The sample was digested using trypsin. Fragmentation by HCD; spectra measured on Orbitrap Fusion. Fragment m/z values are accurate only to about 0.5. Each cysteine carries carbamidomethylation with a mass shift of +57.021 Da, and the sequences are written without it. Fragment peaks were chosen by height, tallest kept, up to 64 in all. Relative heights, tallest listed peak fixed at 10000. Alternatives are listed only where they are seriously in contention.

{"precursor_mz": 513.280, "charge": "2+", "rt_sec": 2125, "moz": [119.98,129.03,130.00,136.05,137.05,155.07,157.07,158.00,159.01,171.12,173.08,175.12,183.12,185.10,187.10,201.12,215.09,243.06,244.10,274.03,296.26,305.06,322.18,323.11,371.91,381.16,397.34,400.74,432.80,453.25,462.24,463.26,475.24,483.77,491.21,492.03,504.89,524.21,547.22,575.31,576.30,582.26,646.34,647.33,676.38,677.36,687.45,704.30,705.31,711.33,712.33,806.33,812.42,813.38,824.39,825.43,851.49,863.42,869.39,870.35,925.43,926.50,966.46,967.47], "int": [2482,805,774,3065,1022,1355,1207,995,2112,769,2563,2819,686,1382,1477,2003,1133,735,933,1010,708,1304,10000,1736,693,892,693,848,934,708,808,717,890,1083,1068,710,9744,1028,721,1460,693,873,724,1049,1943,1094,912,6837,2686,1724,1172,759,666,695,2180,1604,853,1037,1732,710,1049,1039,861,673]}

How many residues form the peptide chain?
Residues: 8.

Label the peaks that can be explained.
175.12: y1
322.18: y2
711.33: y5
812.42: y6
869.39: y7
462.24: b4
575.31: b5
704.30: b6
851.49: b7
157.07: y1-H2O
129.03: a1
676.38: a6
119.98: imm F
576.30: b5 isotope
705.31: b6 isotope
870.35: y7 isotope

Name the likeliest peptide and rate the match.
#1 RGTFLEFR [99%]

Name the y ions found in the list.
y1, y2, y5, y6 and y7.

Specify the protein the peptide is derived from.
Phosphomannomutase (SEC53, P07283), residues 123 to 130.

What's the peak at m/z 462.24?
At m/z 462.24 the ion is b4, which denotes the first 4 residues (RGTF), charge 1+.